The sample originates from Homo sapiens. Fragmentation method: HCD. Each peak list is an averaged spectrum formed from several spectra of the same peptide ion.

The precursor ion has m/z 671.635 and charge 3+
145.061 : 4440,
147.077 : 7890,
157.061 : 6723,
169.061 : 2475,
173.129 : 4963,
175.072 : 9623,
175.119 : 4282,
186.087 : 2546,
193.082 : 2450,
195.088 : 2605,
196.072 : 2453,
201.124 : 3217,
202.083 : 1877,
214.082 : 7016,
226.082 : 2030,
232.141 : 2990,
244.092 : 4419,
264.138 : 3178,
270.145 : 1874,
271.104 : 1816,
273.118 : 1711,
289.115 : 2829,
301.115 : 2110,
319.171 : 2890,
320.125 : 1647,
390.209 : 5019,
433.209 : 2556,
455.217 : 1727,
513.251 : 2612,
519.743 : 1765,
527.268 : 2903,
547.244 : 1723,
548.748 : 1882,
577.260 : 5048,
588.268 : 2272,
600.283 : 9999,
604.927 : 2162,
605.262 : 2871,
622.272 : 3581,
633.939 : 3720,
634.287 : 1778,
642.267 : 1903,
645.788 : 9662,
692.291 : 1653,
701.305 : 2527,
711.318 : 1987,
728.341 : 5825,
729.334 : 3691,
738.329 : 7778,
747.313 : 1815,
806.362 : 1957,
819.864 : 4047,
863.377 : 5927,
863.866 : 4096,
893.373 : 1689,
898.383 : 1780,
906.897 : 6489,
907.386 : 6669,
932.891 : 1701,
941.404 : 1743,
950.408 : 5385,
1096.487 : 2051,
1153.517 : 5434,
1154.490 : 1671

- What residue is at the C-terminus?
  Arginine, i.e. R.

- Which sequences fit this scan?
  LSSSYGQHGSGSHQSSGHGR
Confidence in the match: 99%

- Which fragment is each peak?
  {"175.119": "y(1)", "232.141": "y(2)", "513.251": "y(5)", "600.283": "y(6)", "728.341": "y(7)", "433.209": "y(8)(2+)", "1096.487": "y(11)", "548.748": "y(11)(2+)", "1153.517": "y(12)", "577.260": "y(12)(2+)", "645.788": "y(13)(2+)", "738.329": "y(15)(2+)", "819.864": "y(16)(2+)", "863.377": "y(17)(2+)", "906.897": "y(18)(2+)", "604.927": "y(18)(3+)", "950.408": "y(19)(2+)", "633.939": "y(19)(3+)", "201.124": "b(2)", "711.318": "y(7)-17", "701.305": "y(14)-17(2+)", "898.383": "y(18)-17(2+)", "941.404": "y(19)-18(2+)", "270.145": "b(3)-18", "173.129": "a(2)", "145.061": "internal GS", "147.077": "internal SS-28", "157.061": "internal SS-18", "175.072": "internal SS", "186.087": "internal GQ", "195.088": "internal HG", "202.083": "internal GSG", "289.115": "internal GSGS", "605.262": "y(18)(3+) isotope", "729.334": "y(7) isotope", "863.866": "y(17)(2+) isotope", "907.386": "y(18)(2+) isotope"}